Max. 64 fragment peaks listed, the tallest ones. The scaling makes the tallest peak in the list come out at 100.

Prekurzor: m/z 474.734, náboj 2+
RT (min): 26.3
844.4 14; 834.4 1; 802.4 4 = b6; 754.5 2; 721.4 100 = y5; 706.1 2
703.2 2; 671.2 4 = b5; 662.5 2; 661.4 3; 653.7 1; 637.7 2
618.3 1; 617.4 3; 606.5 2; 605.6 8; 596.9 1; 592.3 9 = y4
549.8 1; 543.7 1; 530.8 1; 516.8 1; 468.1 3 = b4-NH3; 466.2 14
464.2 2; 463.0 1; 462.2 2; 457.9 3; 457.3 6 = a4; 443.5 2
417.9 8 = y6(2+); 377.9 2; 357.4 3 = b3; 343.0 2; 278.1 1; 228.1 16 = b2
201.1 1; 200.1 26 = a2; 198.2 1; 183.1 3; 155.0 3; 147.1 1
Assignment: NIEQWMK
ID confidence: 99%
Could also be: -
Modifications: none; Elemental formula: C42H65N11O12S; Calculated mass: 947.4535 Da; Intensity explained: 67%; Cleavages seen: 5 of 6; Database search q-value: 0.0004; Observed mass: 947.453 Da

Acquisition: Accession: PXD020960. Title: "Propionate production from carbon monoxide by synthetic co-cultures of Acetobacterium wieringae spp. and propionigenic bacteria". Species listed for the study: Acetobacterium wieringae and Anaerotignum neopropionicum DSM 3847. Sample conditions: strain: Acetobacterium wieringae strain JM + Anaerotignum neopropionicum DSM 3847; material: cell pellet; treatment: carbon monoxide with 20 mM acetate; medium: basal medium with 1 mM formate, 0.1 g/L yeast extract, 20 mM acetate, CO/N2/CO2 (50:30:20) headspace; time: day 4; extract: SDS lysate, in-gel trypsin digest; fraction: gel slice 2. Enzymatic digestion was performed using trypsin. Instrument: LTQ Orbitrap (fragmentation by CID). The fragment scans are low resolution (about ±0.5 m/z).